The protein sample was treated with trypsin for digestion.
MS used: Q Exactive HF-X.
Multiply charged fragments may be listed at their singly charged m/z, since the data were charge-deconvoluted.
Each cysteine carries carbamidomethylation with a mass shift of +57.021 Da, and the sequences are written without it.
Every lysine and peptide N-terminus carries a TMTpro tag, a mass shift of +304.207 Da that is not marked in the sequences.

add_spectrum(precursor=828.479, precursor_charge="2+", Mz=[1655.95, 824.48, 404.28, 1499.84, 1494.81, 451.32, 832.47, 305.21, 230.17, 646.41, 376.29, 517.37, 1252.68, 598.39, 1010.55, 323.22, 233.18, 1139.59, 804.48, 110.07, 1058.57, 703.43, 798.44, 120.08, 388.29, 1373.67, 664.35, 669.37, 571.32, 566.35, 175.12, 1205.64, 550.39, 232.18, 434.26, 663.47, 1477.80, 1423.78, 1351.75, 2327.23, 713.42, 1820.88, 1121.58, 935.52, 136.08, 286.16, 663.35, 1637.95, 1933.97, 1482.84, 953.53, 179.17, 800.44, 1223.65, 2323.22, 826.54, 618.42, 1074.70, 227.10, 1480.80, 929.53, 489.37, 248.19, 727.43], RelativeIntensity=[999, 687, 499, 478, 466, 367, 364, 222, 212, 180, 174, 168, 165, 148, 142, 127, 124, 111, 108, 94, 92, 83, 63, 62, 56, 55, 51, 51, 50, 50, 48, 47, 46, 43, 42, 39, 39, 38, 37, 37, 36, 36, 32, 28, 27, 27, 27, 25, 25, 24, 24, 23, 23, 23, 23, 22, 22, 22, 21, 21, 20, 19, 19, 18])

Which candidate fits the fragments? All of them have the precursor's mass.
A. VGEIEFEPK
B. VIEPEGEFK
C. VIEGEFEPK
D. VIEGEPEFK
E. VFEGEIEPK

D

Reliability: 0.99
Peak labels: 120.08 [Imm-F]; 227.10 [internal EP]; 305.21 [cleaved tag]; 376.29 [a1+]; 404.28 [b1+]; 451.32 [y1+]; 489.37 [a2+]; 517.37 [b2+]; 598.39 [y2+]; 618.42 [a3+]; 646.41 [b3+]; 703.43 [b4+]; 727.43 [y3+]; 804.48 [a5+]; 824.48 [y4+]; 832.47 [b5+]; 929.53 [b6+]; 935.52 [y5-H2O+]; 953.53 [y5+]; 1010.55 [y6+]; 1058.57 [b7+]; 1121.58 [y7-H2O+]; 1139.59 [y7+]; 1205.64 [b8+]; 1252.68 [y8+]; 1655.95 [prec+]